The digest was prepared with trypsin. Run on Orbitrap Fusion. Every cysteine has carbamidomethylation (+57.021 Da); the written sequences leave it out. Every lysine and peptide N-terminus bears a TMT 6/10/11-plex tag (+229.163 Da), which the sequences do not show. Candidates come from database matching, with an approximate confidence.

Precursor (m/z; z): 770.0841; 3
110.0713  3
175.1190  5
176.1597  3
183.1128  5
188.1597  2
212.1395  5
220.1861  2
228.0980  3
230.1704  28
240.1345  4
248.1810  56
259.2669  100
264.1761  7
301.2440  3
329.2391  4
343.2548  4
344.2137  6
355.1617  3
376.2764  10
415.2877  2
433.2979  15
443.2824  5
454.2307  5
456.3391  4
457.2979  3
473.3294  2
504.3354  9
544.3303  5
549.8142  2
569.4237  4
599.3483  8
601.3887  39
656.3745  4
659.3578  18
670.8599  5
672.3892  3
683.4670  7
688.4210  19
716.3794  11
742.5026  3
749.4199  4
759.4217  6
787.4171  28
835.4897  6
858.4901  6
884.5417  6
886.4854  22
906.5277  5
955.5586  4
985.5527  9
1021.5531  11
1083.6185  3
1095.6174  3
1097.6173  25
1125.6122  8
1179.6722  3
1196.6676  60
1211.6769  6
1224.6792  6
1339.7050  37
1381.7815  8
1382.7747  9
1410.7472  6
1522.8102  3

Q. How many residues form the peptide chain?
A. Its length is 19 residues.

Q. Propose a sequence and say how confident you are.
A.
1. NVTNGAVVM[+15.9949]GVDAFSPAGK	almost certain, 99%

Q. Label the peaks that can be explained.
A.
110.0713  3 unknown
175.1190  5 unknown
176.1597  3 unknown
183.1128  5 unknown
188.1597  2 unknown
212.1395  5 unknown
220.1861  2 unknown
228.0980  3 unknown
230.1704  28 tag ion
240.1345  4 unknown
248.1810  56 unknown
259.2669  100 unknown
264.1761  7 unknown
301.2440  3 unknown
329.2391  4 unknown
343.2548  4 unknown
344.2137  6 b1
355.1617  3 unknown
376.2764  10 y1
415.2877  2 a2
433.2979  15 y2
443.2824  5 b2
454.2307  5 unknown
456.3391  4 unknown
457.2979  3 unknown
473.3294  2 unknown
504.3354  9 y3
544.3303  5 b3
549.8142  2 unknown
569.4237  4 unknown
599.3483  8 unknown
601.3887  39 y4
656.3745  4 unknown
659.3578  18 unknown
670.8599  5 unknown
672.3892  3 unknown
683.4670  7 unknown
688.4210  19 y5
716.3794  11 unknown
742.5026  3 unknown
749.4199  4 unknown
759.4217  6 unknown
787.4171  28 unknown
835.4897  6 y6
858.4901  6 unknown
884.5417  6 unknown
886.4854  22 unknown
906.5277  5 y7
955.5586  4 unknown
985.5527  9 unknown
1021.5531  11 y8
1083.6185  3 unknown
1095.6174  3 unknown
1097.6173  25 unknown
1125.6122  8 unknown
1179.6722  3 unknown
1196.6676  60 unknown
1211.6769  6 unknown
1224.6792  6 unknown
1339.7050  37 unknown
1381.7815  8 unknown
1382.7747  9 unknown
1410.7472  6 unknown
1522.8102  3 y13

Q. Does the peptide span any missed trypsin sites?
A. No site was missed.

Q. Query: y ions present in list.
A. y1, y2, y3, y4, y5, y6, y7, y8 and y13.

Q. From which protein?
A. Uncharacterized serine protease YyxA (yyxA, P39668), residues 321 to 339.